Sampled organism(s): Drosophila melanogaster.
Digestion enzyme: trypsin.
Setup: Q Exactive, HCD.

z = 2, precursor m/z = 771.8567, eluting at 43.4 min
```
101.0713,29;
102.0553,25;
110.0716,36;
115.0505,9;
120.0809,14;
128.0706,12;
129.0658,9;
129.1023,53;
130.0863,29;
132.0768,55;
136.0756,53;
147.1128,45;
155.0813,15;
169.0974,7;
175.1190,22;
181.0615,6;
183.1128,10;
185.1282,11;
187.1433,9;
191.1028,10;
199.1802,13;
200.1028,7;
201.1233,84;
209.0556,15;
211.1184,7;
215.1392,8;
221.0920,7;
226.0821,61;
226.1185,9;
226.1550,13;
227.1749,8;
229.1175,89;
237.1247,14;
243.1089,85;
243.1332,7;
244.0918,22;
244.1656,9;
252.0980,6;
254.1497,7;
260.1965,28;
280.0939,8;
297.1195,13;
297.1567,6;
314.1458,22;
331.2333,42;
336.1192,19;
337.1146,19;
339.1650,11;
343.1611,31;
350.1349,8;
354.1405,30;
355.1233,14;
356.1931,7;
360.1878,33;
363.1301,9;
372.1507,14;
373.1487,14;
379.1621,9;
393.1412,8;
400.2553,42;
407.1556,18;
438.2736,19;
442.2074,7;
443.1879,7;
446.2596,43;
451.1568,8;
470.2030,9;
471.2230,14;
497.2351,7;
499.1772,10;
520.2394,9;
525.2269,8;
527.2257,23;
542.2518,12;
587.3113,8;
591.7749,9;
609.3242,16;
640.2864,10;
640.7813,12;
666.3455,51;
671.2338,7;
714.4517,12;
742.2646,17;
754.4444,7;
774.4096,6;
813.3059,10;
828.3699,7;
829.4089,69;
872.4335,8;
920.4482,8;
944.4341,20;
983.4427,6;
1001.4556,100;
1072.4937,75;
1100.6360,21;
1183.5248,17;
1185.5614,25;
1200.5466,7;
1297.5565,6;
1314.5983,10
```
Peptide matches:
1. VENQAGDYGYDALK	99%
Modified residues: none; Chemical formula: C67H99N17O25; Calculated monoisotopic mass: 1541.6998 Da; Error: -0.6 ppm; Share of listed intensity explained: 63%; Bonds covered: 12 of 13; Protein: Heat shock protein 60A (Hsp60A, O02649); Precursor neutral mass: 1541.699 Da
Peak labels:
- 147.11: y(1)
- 260.20: y(2)
- 331.23: y(3)
- 446.26: y(4)
- 609.32: y(5)
- 666.35: y(6)
- 829.41: y(7)
- 944.43: y(8)
- 1001.46: y(9)
- 1072.49: y(10)
- 1200.55: y(11)
- 1314.60: y(12)
- 229.12: b(2)
- 343.16: b(3)
- 471.22: b(4)
- 542.25: b(5)
- 129.10: y(1)-H2O
- 130.09: y(1)-NH3
- 983.44: y(9)-H2O
- 1183.52: y(11)-NH3
- 591.77: y(11)-H2O^2+
- 1297.56: y(12)-NH3
- 525.23: b(5)-NH3
- 201.12: a(2)
- 129.07: internal-AG
- 185.13: internal-AL
- 200.10: internal-QA
- 221.09: internal-YG
- 226.08: internal-EN-H2O
- 243.11: internal-NQ
- 244.09: internal-EN
- 314.15: internal-NQA
- 336.12: internal-GDY
- 350.13: internal-YDA
- 354.14: internal-ENQ-H2O
- 372.15: internal-ENQ
- 393.14: internal-GDYG
- 407.16: internal-AGDY
- 443.19: internal-ENQA
- 101.07: imm. Q
- 102.06: imm. E
- 136.08: imm. Y